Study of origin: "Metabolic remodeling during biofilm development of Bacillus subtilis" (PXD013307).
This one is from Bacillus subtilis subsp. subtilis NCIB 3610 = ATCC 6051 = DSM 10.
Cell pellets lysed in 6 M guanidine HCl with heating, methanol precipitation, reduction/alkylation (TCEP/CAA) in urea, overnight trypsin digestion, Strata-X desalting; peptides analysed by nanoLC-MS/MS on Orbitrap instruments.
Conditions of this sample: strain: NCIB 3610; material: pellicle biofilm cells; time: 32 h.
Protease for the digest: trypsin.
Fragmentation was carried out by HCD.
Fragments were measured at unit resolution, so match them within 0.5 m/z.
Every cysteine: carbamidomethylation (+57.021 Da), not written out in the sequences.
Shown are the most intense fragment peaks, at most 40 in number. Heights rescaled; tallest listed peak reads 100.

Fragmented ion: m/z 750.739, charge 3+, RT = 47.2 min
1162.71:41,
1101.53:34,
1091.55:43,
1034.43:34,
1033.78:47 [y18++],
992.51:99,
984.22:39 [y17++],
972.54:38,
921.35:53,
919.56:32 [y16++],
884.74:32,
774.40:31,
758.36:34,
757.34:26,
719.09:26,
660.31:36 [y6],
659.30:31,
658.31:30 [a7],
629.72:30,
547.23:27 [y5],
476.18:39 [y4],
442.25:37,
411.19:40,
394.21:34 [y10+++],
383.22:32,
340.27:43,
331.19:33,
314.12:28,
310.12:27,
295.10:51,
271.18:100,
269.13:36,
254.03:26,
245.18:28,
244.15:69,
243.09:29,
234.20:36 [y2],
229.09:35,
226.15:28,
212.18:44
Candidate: AIVEATTHFTDYKLIAELSK, probability 90%
Explained intensity: 20% | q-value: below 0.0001 | Protein match: Pyridoxal 5'-phosphate synthase subunit PdxS (pdxS, P37527) | Location: 250-269 | Measured neutral mass: 2249.195 Da